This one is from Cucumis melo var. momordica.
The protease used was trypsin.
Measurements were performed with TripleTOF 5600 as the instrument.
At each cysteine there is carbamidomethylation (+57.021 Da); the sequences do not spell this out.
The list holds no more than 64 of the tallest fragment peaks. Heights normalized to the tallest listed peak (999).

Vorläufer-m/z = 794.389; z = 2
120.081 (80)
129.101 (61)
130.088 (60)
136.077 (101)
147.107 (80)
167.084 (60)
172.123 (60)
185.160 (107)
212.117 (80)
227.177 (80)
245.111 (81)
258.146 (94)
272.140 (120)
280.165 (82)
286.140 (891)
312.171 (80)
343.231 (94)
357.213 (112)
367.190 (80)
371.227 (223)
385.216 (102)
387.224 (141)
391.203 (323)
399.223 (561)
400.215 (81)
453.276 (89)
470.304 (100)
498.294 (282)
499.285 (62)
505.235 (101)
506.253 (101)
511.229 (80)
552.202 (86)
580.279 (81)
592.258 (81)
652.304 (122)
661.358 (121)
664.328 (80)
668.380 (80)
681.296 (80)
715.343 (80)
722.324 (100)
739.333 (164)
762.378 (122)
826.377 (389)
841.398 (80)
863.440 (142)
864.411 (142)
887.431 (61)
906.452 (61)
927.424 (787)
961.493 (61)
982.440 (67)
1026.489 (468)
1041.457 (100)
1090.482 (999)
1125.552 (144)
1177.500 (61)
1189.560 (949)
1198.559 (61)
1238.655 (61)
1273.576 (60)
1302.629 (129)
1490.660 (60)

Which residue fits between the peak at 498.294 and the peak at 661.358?
The step is 163.064; tyrosine (Y) has residue mass 163.063 and matches it.

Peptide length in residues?
It contains 14 residues.

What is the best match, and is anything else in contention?
1. GDILVYTSSFNPM(+15.99)K (confidence 99%)

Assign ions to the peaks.
y3 391.20
y4 505.24
y5 652.30
y6 739.33
y7 826.38
y8 927.42
y9 1090.48
y10 1189.56
y11 1302.63
b3 286.14
b4 399.22
b5 498.29
b6 661.36
y1-H2O 129.10
y1-NH3 130.09
y6-NH3 722.32
y7-CH4SO 762.38
y9-CH4SO 1026.49
y10-CH4SO 1125.55
a3 258.15
a4 371.23
internal-IL 227.18
Imm-F 120.08
Imm-Y 136.08

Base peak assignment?
Peak at m/z 1090.482, assigned y9: the last 9 residues (YTSSFNPMK), charge 1+.

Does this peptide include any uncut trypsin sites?
No missed sites.